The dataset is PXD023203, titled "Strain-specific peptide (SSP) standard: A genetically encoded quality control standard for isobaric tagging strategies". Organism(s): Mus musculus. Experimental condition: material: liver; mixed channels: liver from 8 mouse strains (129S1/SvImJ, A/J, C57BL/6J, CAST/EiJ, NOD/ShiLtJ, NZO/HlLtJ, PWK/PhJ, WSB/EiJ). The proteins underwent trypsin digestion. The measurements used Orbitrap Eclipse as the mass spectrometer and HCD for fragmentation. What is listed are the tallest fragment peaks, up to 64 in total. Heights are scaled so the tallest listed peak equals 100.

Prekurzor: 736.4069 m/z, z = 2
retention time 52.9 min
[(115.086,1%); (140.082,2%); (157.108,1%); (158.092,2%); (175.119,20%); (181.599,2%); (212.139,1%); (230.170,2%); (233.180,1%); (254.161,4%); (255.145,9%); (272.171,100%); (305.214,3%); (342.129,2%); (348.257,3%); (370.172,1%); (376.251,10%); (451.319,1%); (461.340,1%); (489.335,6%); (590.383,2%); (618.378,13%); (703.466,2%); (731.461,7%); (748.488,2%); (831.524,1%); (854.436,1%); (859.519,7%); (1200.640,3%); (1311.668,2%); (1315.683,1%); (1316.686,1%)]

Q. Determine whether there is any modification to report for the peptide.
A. Yes; a TMTpro tag on the N-terminus.

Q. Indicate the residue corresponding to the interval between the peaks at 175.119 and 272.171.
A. The residue matching the gap of 97.052 is proline (P), residue mass 97.053.

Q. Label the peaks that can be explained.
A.
  175.119 y1 +R
  272.171 y2 +P
  854.436 y7
  376.251 b1 +(tmtpro)-A
  489.335 b2 +I
  618.378 b3 +E
  731.461 b4 +L
  859.519 b5 +Q
  1200.640 b8 +PED
  157.108 y1-H2O
  158.092 y1-NH3
  254.161 y2-H2O
  255.145 y2-NH3
  370.172 y3-NH3
  348.257 a1
  461.340 a2
  590.383 a3
  703.466 a4
  831.524 a5
  342.129 int PED
  305.214 cleaved tag

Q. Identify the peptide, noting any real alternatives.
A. (tmtpro)-AIELQPEDPR (almost certain, 99%)